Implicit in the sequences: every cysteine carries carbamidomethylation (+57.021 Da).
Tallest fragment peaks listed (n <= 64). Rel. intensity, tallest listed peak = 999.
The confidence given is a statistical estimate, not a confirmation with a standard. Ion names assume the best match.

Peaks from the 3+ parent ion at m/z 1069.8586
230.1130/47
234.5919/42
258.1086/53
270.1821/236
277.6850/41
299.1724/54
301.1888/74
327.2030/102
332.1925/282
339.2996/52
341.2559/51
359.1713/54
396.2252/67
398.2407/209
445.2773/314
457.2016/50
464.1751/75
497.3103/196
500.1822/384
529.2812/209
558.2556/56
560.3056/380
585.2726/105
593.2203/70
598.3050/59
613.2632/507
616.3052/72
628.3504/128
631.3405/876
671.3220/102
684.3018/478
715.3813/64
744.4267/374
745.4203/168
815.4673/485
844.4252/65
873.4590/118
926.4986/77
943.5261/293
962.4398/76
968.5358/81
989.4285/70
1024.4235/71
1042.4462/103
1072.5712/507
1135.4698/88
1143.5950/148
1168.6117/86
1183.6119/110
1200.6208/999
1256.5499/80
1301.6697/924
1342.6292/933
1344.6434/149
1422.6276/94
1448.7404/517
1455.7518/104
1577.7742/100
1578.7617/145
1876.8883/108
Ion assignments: 332.1925 y3, 445.2773 y4, 560.3056 y5, 631.3405 y6, 744.4267 y7, 815.4673 y8, 943.5261 y9, 1072.5712 y10, 1143.5950 y11, 1200.6208 y12, 1301.6697 y13, 1448.7404 y14, 1577.7742 y15, 270.1821 b3, 497.3103 b6, 628.3504 b7, 715.3813 b8, 968.5358 b11, 926.4986 y9-NH3, 1183.6119 y12-NH3, 844.4252 y16-H2O²⁺, 230.1130 int(TGA), 258.1086 int(QE), 299.1724 int(VAQ), 327.2030 int(AVVG), 396.2252 int(PVAQ), 464.1751 int(QYGD)
Best candidate: VAVVGAMSGPVAQYGDQEFTGAEQAIADINAK (almost certain, 99%)
Mods: none; Elemental formula: C139H219N37O48S; Calculated mass: 3206.5554 Da; Precursor error: -0.4 ppm; Neutral mass: 3206.554 Da

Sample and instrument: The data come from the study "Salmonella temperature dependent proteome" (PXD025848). The sample originates from Salmonella enterica subsp. enterica serovar Typhimurium str. 14028S. Recorded for this sample: strain: 14028s (NCTC 12023); genotype: wild type; material: whole cell lysate; treatment: growth temperature 20 °C; medium: LB medium. Digestion: trypsin. Measured on Q Exactive.